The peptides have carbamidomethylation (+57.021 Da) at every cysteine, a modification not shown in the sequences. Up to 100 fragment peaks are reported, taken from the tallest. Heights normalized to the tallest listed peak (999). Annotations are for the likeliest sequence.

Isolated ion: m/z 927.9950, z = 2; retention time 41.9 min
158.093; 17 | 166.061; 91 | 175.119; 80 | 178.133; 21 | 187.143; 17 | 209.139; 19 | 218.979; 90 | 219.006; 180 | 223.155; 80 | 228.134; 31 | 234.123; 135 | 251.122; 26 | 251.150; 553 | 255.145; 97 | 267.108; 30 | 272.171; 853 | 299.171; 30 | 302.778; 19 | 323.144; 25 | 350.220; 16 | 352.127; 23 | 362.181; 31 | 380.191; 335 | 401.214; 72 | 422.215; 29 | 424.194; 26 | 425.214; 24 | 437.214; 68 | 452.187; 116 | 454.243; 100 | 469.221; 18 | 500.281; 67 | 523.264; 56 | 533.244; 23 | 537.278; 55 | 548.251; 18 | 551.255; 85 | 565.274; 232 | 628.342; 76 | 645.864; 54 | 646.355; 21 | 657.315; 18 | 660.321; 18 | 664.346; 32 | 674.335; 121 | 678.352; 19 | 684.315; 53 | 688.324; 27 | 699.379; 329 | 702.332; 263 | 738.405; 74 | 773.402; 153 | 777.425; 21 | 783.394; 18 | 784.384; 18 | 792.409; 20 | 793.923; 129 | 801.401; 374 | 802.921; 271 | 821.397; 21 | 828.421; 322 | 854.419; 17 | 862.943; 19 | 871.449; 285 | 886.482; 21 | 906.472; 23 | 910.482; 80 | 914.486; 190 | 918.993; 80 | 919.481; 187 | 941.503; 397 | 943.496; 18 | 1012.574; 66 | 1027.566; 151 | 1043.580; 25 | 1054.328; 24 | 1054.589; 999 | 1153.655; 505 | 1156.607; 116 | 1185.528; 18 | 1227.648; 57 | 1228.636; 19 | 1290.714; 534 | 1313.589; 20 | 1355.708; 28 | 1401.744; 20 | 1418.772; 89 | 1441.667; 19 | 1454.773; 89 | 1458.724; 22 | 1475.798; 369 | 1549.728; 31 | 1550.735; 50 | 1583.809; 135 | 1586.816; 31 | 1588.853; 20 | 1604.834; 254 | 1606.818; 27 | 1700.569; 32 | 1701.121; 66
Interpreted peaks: y1 +R = 175.119, y2 +P = 272.171, y3 +E = 401.214, y4 +V = 500.281, y5 +Q = 628.342, y6 +A = 699.379, y7 +E = 828.421, y8 +L = 941.503, y9 +L = 1054.589, y10 +V = 1153.655, y11 +H = 1290.714, y11(2+) = 645.864, y12 +Q = 1418.772, y13 +G = 1475.798, y13(2+) = 738.405, y14 +E = 1604.834, y14(2+) = 802.921, y15(2+) +H = 871.449, b2 +LH = 251.150, b3 +E = 380.191, b4 +G = 437.214, b5 +Q = 565.274, b6 +H = 702.332, b7 +V = 801.401, b8 +L = 914.486, b9 +L = 1027.566, b10 +E = 1156.607, b11 +A = 1227.648, b12 +Q = 1355.708, b12(2+) = 678.352, b13 +V = 1454.773, b14 +E = 1583.809, b14(2+) = 792.409, y1-NH3 = 158.093, y2-NH3 = 255.145, y12-NH3 = 1401.744, y14-H2O = 1586.816, y14-H2O(2+) = 793.923, y15-NH3(2+) = 862.943, b3-H2O = 362.181, b5-NH3 = 548.251, b6-H2O = 684.315, b7-H2O = 783.394, a2 = 223.155, a5 = 537.278, a6 = 674.335, a7 = 773.402, a8 = 886.482, p-H2O(2+) = 918.993, p-NH3(2+) = 919.481, QV internal = 228.134, HE internal = 267.108, AQV internal = 299.171, GQH internal = 323.144, HVL internal = 350.220, GQHV internal = 422.215, HEGQ internal = 452.187
Possible identities: {"LHEGQHVLLEAQVEPR": "confident"}
Formula: C81H131N25O25
Calculated monoisotopic mass: 1853.9748 Da
Share of listed intensity explained: 85%
Cleavages seen: 15 of 15
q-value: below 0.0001
Protein: Titin (sls, Q9I7U4)
Location: 2634-2649
Order not fixed by the main ion series: none

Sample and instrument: The sample analysed here came from Drosophila melanogaster. Protein digestion was performed with trypsin. Recorded with HCD fragmentation (instrument: Q Exactive HF).